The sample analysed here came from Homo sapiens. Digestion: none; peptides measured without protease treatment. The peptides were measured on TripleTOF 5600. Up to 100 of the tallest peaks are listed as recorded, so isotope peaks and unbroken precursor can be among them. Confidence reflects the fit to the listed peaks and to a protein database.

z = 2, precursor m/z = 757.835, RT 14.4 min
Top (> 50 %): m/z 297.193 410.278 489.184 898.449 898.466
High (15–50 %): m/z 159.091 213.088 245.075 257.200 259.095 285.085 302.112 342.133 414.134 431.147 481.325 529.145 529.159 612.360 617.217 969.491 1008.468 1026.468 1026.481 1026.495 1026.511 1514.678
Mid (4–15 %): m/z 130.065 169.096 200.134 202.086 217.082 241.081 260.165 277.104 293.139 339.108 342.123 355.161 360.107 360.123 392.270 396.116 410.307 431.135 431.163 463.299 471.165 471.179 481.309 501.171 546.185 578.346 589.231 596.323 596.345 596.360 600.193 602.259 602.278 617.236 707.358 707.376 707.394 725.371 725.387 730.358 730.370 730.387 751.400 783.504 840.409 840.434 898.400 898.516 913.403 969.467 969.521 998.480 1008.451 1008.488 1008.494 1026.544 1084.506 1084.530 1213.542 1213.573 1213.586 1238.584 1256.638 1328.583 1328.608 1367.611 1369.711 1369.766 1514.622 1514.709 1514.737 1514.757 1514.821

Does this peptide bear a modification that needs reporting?
No reportable modification.

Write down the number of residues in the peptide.
Number of residues: 13.

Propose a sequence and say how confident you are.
{"WDEDAPAKIPDEE": "99%"}

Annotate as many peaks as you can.
277.104 [y2], 489.184 [y4], 602.259 [y5], 730.358 [y6], 898.449 [y8], 969.491 [y9], 1084.506 [y10], 1213.573 [y11], 1328.583 [y12], 302.112 [b2], 431.163 [b3], 546.185 [b4], 617.217 [b5], 913.403 [b8], 1026.495 [b9], 1238.584 [b11], 1367.611 [b12], 259.095 [y2-H2O], 471.179 [y4-H2O], 1008.488 [b9-H2O], 297.193 [internal-PAK], 355.161 [internal-DAPA], 410.278 [internal-PAKI], 159.091 [imm W]

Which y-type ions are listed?
y2, y4, y5, y6, y8, y9, y10, y11 and y12.

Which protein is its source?
Calnexin (CANX, P27824), residues 304 to 316.